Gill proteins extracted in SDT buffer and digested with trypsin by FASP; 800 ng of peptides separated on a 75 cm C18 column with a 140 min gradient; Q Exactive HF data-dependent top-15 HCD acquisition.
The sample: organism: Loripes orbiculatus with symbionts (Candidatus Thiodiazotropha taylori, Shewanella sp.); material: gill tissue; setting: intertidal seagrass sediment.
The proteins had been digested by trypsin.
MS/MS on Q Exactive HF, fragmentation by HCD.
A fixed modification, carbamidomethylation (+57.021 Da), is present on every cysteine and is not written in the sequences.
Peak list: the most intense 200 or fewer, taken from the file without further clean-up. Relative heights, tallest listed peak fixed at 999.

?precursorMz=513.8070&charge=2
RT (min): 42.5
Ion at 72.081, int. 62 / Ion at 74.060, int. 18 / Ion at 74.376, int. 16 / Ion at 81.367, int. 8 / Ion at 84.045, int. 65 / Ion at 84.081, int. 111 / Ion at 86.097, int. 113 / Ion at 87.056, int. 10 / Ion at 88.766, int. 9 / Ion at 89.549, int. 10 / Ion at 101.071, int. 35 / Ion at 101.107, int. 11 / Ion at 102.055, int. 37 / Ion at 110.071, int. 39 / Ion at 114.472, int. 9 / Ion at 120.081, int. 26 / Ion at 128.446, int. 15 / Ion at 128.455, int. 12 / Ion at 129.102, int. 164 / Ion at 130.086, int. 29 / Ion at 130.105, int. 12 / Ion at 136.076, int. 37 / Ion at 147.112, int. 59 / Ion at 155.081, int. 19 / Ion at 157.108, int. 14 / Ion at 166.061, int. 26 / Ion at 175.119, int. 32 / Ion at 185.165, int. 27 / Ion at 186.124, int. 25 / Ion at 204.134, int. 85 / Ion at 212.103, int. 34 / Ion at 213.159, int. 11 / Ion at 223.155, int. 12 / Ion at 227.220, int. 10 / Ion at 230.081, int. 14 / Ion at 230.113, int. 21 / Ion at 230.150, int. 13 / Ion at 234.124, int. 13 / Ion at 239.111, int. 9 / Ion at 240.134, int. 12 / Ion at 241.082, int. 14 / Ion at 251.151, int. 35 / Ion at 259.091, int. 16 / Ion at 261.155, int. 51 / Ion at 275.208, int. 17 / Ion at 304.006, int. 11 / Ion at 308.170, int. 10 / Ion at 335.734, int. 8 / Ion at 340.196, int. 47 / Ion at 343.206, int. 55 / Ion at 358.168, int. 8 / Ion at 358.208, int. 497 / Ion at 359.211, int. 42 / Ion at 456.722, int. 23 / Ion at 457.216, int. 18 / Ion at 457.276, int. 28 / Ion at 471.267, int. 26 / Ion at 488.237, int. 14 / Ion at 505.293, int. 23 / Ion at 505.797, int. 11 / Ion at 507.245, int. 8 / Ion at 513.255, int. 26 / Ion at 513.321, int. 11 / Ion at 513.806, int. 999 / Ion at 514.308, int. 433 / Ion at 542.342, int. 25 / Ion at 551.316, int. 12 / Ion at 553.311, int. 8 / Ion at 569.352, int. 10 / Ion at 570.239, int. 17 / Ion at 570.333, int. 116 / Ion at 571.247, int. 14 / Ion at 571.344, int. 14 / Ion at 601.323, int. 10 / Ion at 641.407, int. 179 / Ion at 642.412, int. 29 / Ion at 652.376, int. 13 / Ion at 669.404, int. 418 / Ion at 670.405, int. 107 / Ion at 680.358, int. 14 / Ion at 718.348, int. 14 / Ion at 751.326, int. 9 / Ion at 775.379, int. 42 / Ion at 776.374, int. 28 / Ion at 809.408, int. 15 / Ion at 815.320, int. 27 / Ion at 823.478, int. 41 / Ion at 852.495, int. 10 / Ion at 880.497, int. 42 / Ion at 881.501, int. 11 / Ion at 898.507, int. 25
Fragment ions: 147.112 y1+ | 204.134 y2+ | 261.155 y3+ | 358.208 y4+ | 457.276 y5+ | 471.267 b4+ | 570.333 b5+ | 669.404 b6+ | 823.478 b8+ | 880.497 b9+ | 129.102 y1-H2O+ | 130.086 y1-NH3+ | 186.124 y2-H2O+ | 340.196 y4-H2O+ | 852.495 y9-H2O+ | 553.311 b5-NH3+ | 652.376 b6-NH3+ | 542.342 a5+ | 641.407 a6+ | 505.293 prec-NH3++ | 513.806 prec++ | 155.081 internal PG | 185.165 internal IV-CO | 212.103 internal PGG | 213.159 internal IV | 72.081 immonium V | 84.081 immonium K-NH3 | 86.097 immonium L/I | 87.056 immonium N | 101.107 immonium K | 130.105 y1-H2O+ iso1 | 359.211 y4+ iso1 | 505.797 prec-NH3++ iso1 | 514.308 prec++ iso1 | 642.412 a6+ iso1 | 670.405 b6+ iso1 | 881.501 b9+ iso1
Plausible peptides:
- RNSIVVPGGK	0.99
Modified residues: none | Precursor error: +1.2 ppm | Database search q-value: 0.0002 | Order taken from the database: R1-I4